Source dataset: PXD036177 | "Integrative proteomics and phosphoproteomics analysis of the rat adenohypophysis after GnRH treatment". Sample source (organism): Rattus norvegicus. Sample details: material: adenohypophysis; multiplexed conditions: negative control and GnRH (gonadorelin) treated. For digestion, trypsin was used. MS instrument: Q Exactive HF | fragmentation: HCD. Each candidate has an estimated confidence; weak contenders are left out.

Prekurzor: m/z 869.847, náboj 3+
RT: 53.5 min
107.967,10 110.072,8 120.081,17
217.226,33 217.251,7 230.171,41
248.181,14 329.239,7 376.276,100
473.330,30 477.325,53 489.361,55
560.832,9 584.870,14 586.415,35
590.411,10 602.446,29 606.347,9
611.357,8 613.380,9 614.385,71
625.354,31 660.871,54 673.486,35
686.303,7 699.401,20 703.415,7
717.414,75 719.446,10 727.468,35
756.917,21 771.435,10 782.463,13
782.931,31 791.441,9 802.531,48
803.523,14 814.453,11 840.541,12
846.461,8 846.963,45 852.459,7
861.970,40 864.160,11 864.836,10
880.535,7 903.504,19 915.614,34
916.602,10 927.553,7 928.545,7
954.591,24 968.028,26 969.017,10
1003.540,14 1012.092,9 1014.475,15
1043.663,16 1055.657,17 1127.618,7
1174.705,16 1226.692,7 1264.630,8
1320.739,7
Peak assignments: y1+ at 376.276 | b8++ at 717.414 | y2+ at 489.361 | b7++ at 660.871 | y5+ at 802.531 | b10++ at 846.963 | cleaved tag at 230.171 | y4+ at 673.486 | y6+ at 915.614 | b6++ at 625.354 | b9++ at 782.931 | y3+ at 602.446 | b12++ at 968.028 | b11++ at 903.504 | y7+ at 1043.663 | y8+ at 1174.705 | b13++ at 1003.540 | precursor-NH3+++ at 864.160 | b5++ at 560.832 | b7+ at 1320.739
First choice: [TMT6plex]-K[TMT6plex]NQYQEALMQLEAILK[TMT6plex]
Est. probability: 0.99
Molecular formula: C109[13C]12H202N25[15N]3O32S | Explained intensity: 50% | Bonds covered: 11 of 15 | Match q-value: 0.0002 | From protein: Cytochrome P450 20A1 (Cyp20a1, Q6P7D4) | Location: 221-236